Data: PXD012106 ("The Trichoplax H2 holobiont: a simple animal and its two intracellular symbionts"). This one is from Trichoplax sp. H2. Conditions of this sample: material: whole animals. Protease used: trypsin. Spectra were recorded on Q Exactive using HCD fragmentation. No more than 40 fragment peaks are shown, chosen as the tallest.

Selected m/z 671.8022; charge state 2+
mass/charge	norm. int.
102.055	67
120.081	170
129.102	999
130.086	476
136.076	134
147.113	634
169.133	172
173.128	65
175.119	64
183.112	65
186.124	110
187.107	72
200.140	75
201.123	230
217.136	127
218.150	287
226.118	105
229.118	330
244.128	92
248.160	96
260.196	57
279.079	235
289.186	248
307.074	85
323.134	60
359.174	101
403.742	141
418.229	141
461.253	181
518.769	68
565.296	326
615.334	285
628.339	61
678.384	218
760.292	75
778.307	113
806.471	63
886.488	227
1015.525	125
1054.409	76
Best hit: C[+39.9949]YDDKLFEAAK
Posterior probability: 0.75
Other possibilities: anything else [0.25]
Precursor neutral mass: 1341.590 Da
Peak identities: y1 at 147.11 | y2 at 218.15 | y3 at 289.19 | y4 at 418.23 | y5 at 565.30 | y6 at 678.38 | y7 at 806.47 | y7^2 at 403.74 | y8^2 at 461.25 | y9^2 at 518.77 | b2 at 307.07 | b6 at 778.31 | b8 at 1054.41 | y1-H2O at 129.10 | y1-NH3 at 130.09 | y2-H2O at 200.14 | y2-NH3 at 201.12 | b6-H2O at 760.29 | a2 at 279.08 | int(DK) at 244.13 | immonium E at 102.06 | immonium F at 120.08 | immonium Y at 136.08